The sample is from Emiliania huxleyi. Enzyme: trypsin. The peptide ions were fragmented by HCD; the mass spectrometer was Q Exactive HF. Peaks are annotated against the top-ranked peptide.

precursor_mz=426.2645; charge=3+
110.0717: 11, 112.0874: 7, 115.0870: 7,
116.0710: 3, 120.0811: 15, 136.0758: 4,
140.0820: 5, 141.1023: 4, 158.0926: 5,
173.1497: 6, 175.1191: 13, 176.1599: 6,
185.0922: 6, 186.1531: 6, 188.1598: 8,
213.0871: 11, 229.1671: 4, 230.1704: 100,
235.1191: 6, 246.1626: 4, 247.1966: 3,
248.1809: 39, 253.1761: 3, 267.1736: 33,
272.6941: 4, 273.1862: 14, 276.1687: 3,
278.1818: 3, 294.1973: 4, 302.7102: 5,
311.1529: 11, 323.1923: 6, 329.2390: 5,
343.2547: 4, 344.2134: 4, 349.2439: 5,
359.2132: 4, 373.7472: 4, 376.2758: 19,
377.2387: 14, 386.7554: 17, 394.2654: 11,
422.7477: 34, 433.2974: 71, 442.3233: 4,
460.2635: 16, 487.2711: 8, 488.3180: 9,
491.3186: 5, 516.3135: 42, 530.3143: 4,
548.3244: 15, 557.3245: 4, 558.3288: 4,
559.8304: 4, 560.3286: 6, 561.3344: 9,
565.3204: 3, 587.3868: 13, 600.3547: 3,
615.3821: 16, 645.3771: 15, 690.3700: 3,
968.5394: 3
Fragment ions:
ion	m/z
y1 +K[+229.1629]	376.2758
y2 +G	433.2974
y3 +D	548.3244
y4 +P	645.3771
y4(2+)	323.1923
b1 +[+229.1629]-F	377.2387
b2(2+) +R	267.1736
b5(2+) +VPD	422.7477
y3-H2O	530.3143
b2-NH3	516.3135
b3-NH3	615.3821
a1	349.2439
immonium R-NH3	112.0874
immonium F	120.0811
cleaved tag	230.1704
Best candidate: [+229.1629]-FRVPDGK[+229.1629] (very high)
Molecular formula: C53[13C]8H99N13[15N]2O14
Calculated monoisotopic mass: 1275.7705 Da
Matched intensity: 54%
Backbone bonds with an ion: 6 of 6
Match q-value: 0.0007
Neutral mass: 1275.772 Da
Residues whose order the peaks leave open: none